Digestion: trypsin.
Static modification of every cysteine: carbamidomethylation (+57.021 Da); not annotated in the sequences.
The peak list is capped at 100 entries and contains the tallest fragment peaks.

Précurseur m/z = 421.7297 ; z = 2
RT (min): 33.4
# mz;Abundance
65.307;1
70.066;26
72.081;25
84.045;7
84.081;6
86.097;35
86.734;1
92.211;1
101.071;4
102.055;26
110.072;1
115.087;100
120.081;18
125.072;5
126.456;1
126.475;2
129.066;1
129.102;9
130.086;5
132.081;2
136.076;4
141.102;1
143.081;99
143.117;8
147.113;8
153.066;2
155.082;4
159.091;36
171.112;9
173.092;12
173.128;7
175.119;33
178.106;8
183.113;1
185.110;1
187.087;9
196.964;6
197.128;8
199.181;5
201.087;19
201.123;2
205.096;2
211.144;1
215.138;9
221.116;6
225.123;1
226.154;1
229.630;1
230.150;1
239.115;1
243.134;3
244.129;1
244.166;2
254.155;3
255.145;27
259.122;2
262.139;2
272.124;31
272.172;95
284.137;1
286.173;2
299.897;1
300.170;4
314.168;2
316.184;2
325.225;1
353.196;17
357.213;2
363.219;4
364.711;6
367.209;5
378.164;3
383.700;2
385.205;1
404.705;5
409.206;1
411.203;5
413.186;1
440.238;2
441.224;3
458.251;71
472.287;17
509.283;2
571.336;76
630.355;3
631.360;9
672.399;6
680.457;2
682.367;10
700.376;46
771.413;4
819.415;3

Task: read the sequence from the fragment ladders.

Since the precursor at m/z 421.7297 has charge 2+, its neutral mass is 841.445 Da.

y ladder, starting at 19.018 for water plus a proton, read from the C-terminus:
y1 175.119: +156.101 = R
y2 272.172: +97.053 = P
y3 458.251: +186.079 = W
y4 571.336: +113.085 = L/I
y5 700.376: +129.040 = E
y6 771.413: +71.037 = A
Taking the last y ion from MH+ leaves 71.04 = A

b ladder, starting at 1.007 for a proton, read from the N-terminus:
b2 143.081: +142.074 = a gap consistent with A + A
b3 272.124: +129.043 = E
b4 385.205: +113.081 = L/I
Between the last b ion and the whole peptide (MH+ - H2O): 439.24 = residues not identified by this step

The matched sequence, AAELWPR, has a theoretical mass of 841.445 Da. The masses do not tell L from I, so that choice is not read from the ladders.

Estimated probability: 99%
Identified fragments:
mz,ion
115.087,a2
143.081,b2
272.172,y2
571.336,y4
458.251,y3
700.376,y5
159.091,imm(W)
86.097,imm(L/I)
175.119,y1
272.124,b3
255.145,y2-NH3
70.066,imm(P)
102.055,imm(E)
201.087,internal-AE
173.092,internal-AE-CO
682.367,y5-H2O
215.138,internal-EL-CO
84.045,imm(E-H2O)
125.072,b2-H2O
300.170,internal-LW
771.413,y6
243.134,internal-EL
441.224,y3-NH3
314.168,internal-AEL
440.238,y3-H2O
357.213,a4
286.173,y4 2+
385.205,b4
244.129,a3
225.123,internal-EL-H2O
284.137,internal-WP